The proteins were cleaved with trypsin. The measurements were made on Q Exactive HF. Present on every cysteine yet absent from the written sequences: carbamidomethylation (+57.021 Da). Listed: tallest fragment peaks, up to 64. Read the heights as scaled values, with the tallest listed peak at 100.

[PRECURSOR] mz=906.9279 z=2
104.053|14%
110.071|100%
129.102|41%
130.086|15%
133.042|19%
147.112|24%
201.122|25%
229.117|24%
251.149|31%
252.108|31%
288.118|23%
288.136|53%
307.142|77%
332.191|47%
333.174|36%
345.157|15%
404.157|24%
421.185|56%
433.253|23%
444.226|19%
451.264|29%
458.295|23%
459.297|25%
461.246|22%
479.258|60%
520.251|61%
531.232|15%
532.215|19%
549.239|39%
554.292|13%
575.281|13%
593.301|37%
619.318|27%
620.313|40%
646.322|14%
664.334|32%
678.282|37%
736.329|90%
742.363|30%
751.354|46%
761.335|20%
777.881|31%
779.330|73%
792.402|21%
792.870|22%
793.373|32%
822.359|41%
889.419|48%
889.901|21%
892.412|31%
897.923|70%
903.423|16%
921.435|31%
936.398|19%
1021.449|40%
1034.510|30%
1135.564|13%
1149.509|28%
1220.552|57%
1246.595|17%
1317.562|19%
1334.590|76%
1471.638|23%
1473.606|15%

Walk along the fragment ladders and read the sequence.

The 2+ precursor ion, m/z 906.9279, has neutral mass 1811.841 Da.

y ions read from the C-terminal end; the starting point is water plus a proton (19.018):
y1 147.112: +128.094 = K
y2 307.142: +160.030 = C(+57.02)
y3 421.185: +114.043 = N
y4 549.239: +128.054 = Q
y5 678.282: +129.043 = E
y6 779.330: +101.048 = T
y7 892.412: +113.082 = L/I
y8 1021.449: +129.037 = E
y9 1149.509: +128.060 = Q
y10 1220.552: +71.043 = A
y11 1334.590: +114.038 = N
y12 1471.638: +137.048 = H
The last y ion falls 341.21 short of MH+, which corresponds to a gap that this step does not resolve

Starting from a proton (1.007), the b series reads from the N-terminus:
b2 229.117: +228.110 = possibly D + L/I, or E + V, or M + P
b4 479.258: +250.141 = possibly H + L/I
b5 593.301: +114.043 = N
b6 664.334: +71.033 = A
b7 792.402: +128.068 = Q
b8 921.435: +129.033 = E
b9 1034.510: +113.075 = L/I
b10 1135.564: +101.054 = T

From b 229.117, y 1471.638 and the neutral mass: 113.10 = L/I

That gives [228.110]LHNAQELTEQNCK; these steps do not settle the rest. Leu and Ile weigh the same, so both are written L.

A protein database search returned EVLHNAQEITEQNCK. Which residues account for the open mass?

228.110 Da is EV, whose residues add up to 228.111.
Peptide mass: 1811.847 Da (calculated).

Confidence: secure
Assigned peaks: 110.071 imm(H), 129.102 y1-H2O+, 130.086 y1-NH3+, 133.042 imm(C(cam)), 147.112 y1+, 201.122 a2+, 229.117 b2+, 251.149 internal LH, 252.108 internal HN, 307.142 y2+, 404.157 y3-NH3+, 421.185 y3+, 451.264 a4+, 461.246 b4-H2O+, 479.258 b4+, 531.232 y4-H2O+, 532.215 y4-NH3+, 549.239 y4+, 575.281 b5-H2O+, 593.301 b5+, 646.322 b6-H2O+, 664.334 b6+, 678.282 y5+, 736.329 y12++, 779.330 y6+, 792.402 b7+, 792.870 y13++, 793.373 y13++ isotope, 892.412 y7+, 897.923 parent-H2O++, 903.423 b8-H2O+, 921.435 b8+, 1021.449 y8+, 1034.510 b9+, 1135.564 b10+, 1149.509 y9+, 1220.552 y10+, 1246.595 b11-H2O+, 1317.562 y11-NH3+, 1334.590 y11+, 1471.638 y12+